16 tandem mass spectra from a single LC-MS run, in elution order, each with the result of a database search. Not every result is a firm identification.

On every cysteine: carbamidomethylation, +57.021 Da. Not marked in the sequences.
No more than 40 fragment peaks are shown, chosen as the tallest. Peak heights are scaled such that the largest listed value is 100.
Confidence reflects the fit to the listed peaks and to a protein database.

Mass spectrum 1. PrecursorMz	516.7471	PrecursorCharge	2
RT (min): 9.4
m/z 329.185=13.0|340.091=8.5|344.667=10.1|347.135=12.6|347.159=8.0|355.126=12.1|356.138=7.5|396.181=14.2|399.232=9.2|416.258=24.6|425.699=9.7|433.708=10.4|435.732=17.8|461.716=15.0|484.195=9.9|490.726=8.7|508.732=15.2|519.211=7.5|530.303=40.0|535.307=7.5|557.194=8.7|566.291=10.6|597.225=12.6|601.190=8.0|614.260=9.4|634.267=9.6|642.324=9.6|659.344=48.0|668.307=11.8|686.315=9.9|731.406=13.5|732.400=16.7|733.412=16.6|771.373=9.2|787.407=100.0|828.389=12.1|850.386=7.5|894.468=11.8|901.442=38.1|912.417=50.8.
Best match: MNQENQLR
ID confidence: near certain
Peak annotations:
416.258	y3
530.303	y4
659.344	y5
787.407	y6
901.442	y7
399.232	y3-NH3
642.324	y5-NH3
356.138	b3-H2O

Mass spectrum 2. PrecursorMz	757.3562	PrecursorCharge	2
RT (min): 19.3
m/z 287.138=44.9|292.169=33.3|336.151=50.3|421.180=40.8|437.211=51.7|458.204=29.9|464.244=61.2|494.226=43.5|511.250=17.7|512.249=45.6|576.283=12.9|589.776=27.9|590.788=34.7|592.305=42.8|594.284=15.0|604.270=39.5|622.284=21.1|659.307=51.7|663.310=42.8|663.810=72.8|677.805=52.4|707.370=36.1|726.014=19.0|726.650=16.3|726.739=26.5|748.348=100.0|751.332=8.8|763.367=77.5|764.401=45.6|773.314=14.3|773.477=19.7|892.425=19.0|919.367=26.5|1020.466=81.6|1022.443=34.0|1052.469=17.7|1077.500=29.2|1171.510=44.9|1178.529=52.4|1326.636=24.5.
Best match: STFTGQEGNQGPYK
ID confidence: very likely
Source protein: Uncharacterized protein (BKM63_04050, A0A1J7CPE8)
Location: 265-278
Protein's organism: Flavobacterium johnsoniae
Peak annotations:
464.244	y4
592.305	y5
763.367	y7
892.425	y8
1020.466	y9
1077.500	y10
1178.529	y11
589.776	y11++
663.310	y12++
336.151	b3
437.211	b4
494.226	b5
622.284	b6
751.332	b7
604.270	b6-H2O
594.284	a6
748.348	precursor-H2O++
287.138	internal TGQ

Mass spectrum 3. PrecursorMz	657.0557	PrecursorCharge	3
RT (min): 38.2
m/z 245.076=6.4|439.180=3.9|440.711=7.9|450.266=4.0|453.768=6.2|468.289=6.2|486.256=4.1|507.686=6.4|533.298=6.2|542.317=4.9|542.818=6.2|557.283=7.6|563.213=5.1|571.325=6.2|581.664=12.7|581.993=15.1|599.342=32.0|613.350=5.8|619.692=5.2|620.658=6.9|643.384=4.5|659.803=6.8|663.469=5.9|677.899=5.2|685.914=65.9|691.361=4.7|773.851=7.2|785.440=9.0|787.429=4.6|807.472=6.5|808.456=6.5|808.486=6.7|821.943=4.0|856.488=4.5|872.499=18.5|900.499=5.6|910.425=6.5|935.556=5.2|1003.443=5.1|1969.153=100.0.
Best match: ILKEDPPLQKPEHAILK
ID confidence: very likely
Source protein: ATP-dependent DNA helicase RecG (SAMN05444388_11047, A0A1M5SLI4)
Location: 669-685
Protein's organism: Flavobacterium johnsoniae
Peak annotations:
807.472	y7
468.289	y8++
685.914	y12++
581.664	y15+++
599.342	b5
453.768	b8++
1969.153	precursor
439.180	internal EDPP
486.256	internal LKED

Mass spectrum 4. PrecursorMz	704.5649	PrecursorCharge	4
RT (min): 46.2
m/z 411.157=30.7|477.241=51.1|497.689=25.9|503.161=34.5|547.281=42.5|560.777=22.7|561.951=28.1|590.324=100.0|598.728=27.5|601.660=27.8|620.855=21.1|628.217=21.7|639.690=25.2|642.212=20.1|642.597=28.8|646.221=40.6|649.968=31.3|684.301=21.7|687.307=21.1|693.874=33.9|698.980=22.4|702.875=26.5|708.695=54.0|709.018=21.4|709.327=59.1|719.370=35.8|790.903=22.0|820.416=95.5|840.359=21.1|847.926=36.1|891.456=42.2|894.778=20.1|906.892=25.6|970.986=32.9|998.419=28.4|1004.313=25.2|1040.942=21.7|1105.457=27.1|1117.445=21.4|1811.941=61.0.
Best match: HSDACGCSEVNLSHQEIATELNTSR
ID confidence: very likely
Source protein: CRP/FNR family transcriptional regulator, anaerobic regulatory protein (SAMN05444388_102440, A0A1M5J9U4)
Location: 157-181
Protein's organism: Flavobacterium johnsoniae
Peak annotations:
477.241	y4
590.324	y5
719.370	y6
820.416	y7
891.456	y8
1811.941	y16
970.986	y17++
411.157	b4
628.217	b6
1004.313	b9
998.419	b18++
790.903	y14-H2O++
847.926	y15-H2O++

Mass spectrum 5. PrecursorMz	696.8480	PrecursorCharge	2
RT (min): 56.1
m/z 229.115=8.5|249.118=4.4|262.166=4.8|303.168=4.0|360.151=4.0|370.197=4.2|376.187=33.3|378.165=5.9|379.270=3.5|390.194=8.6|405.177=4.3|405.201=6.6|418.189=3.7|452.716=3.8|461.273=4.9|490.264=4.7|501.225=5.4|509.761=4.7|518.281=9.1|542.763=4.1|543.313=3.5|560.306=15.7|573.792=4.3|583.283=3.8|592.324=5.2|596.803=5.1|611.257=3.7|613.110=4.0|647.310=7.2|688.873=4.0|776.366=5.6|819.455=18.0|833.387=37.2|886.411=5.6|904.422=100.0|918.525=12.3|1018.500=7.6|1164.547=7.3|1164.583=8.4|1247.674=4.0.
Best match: VEFIAGEELEEK
ID confidence: near certain
Source protein: TonB-dependent receptor, plug (Fjoh_3092, A5FFB9)
Location: 129-140
Protein's organism: Flavobacterium johnsoniae
Peak annotations:
405.201	y3
518.281	y4
776.366	y6
833.387	y7
904.422	y8
452.716	y8++
1164.583	y10
647.310	y11++
229.115	b2
376.187	b3
560.306	b5
886.411	y8-H2O
573.792	y10-H2O++

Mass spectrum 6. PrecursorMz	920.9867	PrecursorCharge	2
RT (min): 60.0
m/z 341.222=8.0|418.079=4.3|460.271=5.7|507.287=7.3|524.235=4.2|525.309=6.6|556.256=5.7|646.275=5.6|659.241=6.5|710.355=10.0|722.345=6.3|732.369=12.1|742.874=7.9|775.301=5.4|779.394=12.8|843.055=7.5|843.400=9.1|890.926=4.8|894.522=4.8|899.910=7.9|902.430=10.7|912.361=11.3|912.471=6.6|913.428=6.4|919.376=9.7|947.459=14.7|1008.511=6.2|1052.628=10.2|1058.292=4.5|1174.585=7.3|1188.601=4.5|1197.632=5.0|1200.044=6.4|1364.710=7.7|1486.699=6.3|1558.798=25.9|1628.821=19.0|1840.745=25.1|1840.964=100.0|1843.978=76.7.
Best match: LVAGPSQQISQSWINGR
ID confidence: very likely
Source protein: Oxygen tolerance (SAMN05444388_10993, A0A1M5S1N8)
Location: 59-75
Protein's organism: Flavobacterium johnsoniae
Peak annotations:
732.369	y6
947.459	y8
1188.601	y10
779.394	y14++
1628.821	y15
341.222	b4
525.309	b6
894.522	b9
843.400	y7-NH3
507.287	b6-H2O
1364.710	b13-H2O
912.471	precursor-NH3++
1840.964	precursor

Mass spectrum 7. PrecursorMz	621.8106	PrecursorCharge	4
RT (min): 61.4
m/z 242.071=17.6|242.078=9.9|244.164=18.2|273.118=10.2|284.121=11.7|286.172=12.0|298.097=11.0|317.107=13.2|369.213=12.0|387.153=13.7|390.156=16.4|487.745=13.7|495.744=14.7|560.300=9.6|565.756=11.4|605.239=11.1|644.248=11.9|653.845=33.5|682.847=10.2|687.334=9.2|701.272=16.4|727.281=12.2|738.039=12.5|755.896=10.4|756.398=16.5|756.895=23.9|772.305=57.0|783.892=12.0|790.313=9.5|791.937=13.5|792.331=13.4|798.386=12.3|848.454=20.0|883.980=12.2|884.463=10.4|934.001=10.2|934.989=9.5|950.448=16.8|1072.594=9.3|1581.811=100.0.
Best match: GAGSDTETALAGFPHHSINTYLPK
ID confidence: very likely
Source protein: DNA mismatch repair protein MutS (mutS, A5FJ63)
Location: 59-82
Protein's organism: Flavobacterium johnsoniae
Peak annotations:
244.164	y2
1072.594	y9
653.845	y11++
755.896	y13++
1581.811	y14
934.001	y17++
738.039	y20+++
273.118	b4
790.313	b9
701.272	b8-H2O
772.305	b9-H2O
756.398	y13++ M+1
756.895	y13++ M+2

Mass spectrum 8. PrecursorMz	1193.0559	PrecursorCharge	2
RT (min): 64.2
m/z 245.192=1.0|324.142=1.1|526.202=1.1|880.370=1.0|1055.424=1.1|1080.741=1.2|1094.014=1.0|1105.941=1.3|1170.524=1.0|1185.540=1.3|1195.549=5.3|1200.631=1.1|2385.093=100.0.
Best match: HWSDLLLAGEDESNQSEVEAR
ID confidence: toss-up
Peak annotations:
324.142	b2
526.202	b4
2385.093	precursor

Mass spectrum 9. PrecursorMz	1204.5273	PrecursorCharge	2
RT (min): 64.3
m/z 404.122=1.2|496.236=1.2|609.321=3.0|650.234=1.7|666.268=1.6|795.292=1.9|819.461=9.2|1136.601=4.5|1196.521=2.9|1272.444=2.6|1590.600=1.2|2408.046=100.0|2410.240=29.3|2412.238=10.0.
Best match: AGCDYVETCDTPGYPIIYGEK
ID confidence: very likely
Source protein: Acetylornithine deacetylase/Succinyl-diaminopimelate desuccinylase (SAMN05444388_101585, A0A1M5GVP2)
Location: 52-72
Protein's organism: Flavobacterium johnsoniae
Peak annotations:
496.236	y4
609.321	y5
819.461	y7
1136.601	y10
404.122	b4
666.268	b6
795.292	b7
1272.444	b11
2408.046	precursor

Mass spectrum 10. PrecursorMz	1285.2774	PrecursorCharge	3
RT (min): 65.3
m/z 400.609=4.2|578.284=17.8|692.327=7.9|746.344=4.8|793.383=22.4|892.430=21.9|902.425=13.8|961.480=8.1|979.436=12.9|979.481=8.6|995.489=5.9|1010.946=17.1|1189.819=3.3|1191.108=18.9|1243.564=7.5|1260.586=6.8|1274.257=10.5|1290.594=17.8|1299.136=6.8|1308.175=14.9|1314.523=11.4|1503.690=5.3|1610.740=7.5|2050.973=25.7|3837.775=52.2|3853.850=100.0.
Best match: NNSTISETNVTVGNAGMLPTATASVTDNNSVTNSSQTR
ID confidence: toss-up
Peak annotations:
578.284	y5
692.327	y6
793.383	y7
979.481	y9
2050.973	y20
746.344	b7
1260.586	b12
961.480	y9-H2O
1610.740	y32-NH3++
1243.564	b12-NH3

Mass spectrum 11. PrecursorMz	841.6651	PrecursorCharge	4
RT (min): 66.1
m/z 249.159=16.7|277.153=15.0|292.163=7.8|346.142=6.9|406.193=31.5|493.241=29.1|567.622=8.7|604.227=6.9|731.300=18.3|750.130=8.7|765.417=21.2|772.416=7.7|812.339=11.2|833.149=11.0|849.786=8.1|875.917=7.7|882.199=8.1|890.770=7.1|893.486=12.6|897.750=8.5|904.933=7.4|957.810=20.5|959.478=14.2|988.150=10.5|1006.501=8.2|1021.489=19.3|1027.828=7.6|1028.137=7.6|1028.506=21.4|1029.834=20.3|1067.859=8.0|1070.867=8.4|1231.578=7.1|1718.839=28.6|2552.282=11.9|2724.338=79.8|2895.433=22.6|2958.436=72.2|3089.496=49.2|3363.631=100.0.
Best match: YLESFGDNVDVLGVHHSTGDVTQQSFDIKR
ID confidence: very likely
Source protein: Phosphate-selective porin O and P (SAMN05444388_10386, A0A1M5KI88)
Location: 51-80
Protein's organism: Flavobacterium johnsoniae
Peak annotations:
765.417	y6
893.486	y7
1718.839	y15
1006.501	y18++
2552.282	y23
2724.338	y25
957.810	y26+++
2958.436	y27
1029.834	y28+++
277.153	b2
406.193	b3
812.339	b7
249.159	a2
3363.631	precursor

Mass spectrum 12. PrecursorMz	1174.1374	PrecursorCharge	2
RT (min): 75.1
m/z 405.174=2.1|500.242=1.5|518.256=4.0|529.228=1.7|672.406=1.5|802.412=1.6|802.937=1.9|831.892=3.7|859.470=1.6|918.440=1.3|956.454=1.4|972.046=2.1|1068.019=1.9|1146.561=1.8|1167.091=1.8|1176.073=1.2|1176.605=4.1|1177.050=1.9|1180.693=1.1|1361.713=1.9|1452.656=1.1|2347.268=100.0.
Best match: AFADIIIPNDKYNTVAIDVVR
ID confidence: very likely
Peak annotations:
672.406	y6
802.412	y14++
972.046	y17++
405.174	b4
518.256	b5
1361.713	b12
500.242	b5-H2O

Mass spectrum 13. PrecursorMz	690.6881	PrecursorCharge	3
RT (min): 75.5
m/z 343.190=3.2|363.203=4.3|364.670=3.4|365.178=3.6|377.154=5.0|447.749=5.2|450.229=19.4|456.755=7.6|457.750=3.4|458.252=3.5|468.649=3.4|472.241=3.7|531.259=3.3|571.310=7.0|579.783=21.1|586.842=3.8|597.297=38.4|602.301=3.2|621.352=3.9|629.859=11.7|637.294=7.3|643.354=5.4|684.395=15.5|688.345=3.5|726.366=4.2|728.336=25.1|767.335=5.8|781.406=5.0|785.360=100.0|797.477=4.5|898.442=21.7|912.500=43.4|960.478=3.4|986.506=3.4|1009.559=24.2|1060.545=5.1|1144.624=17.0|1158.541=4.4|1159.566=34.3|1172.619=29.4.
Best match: VEKDVILDPYLGMFSTSR
ID confidence: near certain
Source protein: Aminopeptidase N-like protein peptidase family M1 (Fjoh_3437, A5FEB2)
Location: 669-686
Protein's organism: Flavobacterium johnsoniae
Peak annotations:
363.203	y3
450.229	y4
597.297	y5
728.336	y6
364.670	y6++
785.360	y7
898.442	y8
531.259	y9++
1158.541	y10
579.783	y10++
637.294	y11++
472.241	b4
571.310	b5
684.395	b6
797.477	b7
912.500	b8
456.755	b8++
1009.559	b9
1172.619	b10
643.354	b11++
447.749	b8-H2O++
1144.624	a10

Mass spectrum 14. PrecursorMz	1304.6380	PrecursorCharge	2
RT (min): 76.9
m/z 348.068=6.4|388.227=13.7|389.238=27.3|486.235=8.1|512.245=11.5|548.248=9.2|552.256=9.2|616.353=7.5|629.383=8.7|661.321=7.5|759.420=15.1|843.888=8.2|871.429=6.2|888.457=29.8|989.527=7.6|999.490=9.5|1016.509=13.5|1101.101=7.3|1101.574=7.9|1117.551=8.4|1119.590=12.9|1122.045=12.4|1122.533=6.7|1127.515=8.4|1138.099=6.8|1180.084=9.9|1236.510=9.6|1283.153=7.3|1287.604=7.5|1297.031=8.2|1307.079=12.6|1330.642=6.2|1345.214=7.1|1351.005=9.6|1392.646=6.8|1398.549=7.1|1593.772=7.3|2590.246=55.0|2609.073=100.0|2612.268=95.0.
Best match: ANTNFLNLQTTWTESEEQIAAAR
ID confidence: very likely
Source protein: LemA protein (SAMN05444388_106140, A0A1M5Q0B3)
Location: 111-133
Protein's organism: Flavobacterium johnsoniae
Peak annotations:
388.227	y4
629.383	y6
548.248	b5
661.321	b6
888.457	b8
1016.509	b9
1117.551	b10
871.429	b8-NH3
999.490	b9-NH3

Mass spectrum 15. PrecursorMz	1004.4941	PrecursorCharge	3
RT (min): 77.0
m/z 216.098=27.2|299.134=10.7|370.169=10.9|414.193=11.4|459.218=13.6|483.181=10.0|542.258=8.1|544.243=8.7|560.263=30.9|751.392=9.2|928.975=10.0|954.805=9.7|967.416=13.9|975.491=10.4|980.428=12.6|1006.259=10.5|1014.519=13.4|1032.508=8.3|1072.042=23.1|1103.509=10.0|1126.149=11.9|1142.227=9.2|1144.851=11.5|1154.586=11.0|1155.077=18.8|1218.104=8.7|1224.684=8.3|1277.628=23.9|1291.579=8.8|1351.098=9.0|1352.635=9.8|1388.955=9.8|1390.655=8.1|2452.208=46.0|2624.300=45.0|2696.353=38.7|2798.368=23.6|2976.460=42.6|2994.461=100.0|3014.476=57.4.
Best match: NTTAATFYDGLENLKEVNFNTSSISFK
ID confidence: toss-up
Peak annotations:
928.975	y16++
2452.208	y21
2624.300	y23
216.098	b2
459.218	b5
560.263	b6
751.392	y7-H2O
1218.104	y21-NH3++
299.134	b3-H2O
370.169	b4-H2O
542.258	b6-H2O
967.416	b9-H2O

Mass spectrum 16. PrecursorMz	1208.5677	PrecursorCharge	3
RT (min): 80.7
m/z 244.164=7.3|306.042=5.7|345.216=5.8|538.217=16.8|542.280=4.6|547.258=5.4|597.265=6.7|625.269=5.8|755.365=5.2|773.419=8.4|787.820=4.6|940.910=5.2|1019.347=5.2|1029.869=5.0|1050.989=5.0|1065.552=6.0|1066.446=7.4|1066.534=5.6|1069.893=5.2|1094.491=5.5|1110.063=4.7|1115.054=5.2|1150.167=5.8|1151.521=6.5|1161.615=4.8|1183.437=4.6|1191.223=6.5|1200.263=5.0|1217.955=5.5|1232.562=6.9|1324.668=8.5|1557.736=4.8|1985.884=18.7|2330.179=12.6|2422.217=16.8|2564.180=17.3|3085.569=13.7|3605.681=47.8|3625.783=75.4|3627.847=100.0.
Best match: TFNFDPDTQEYTDLNLALSNYTSSIQNSVTPK
ID confidence: very likely
Source protein: Outer membrane receptor proteins, mostly Fe transport (SAMN05444388_113112, A0A1M5UEQ7)
Location: 533-564
Protein's organism: Flavobacterium johnsoniae
Peak annotations:
244.164	y2
345.216	y3
773.419	y7
1161.615	y11
1324.668	y12
1557.736	y28++
625.269	b5
1066.446	b9
1985.884	b17
2564.180	b22
597.265	a5

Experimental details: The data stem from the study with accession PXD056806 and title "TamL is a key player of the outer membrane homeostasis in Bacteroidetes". Sample from Flavobacterium johnsoniae. Sample conditions: medium: CYE medium. Digestion protease: trypsin. Tandem mass spectra were obtained on timsTOF Pro.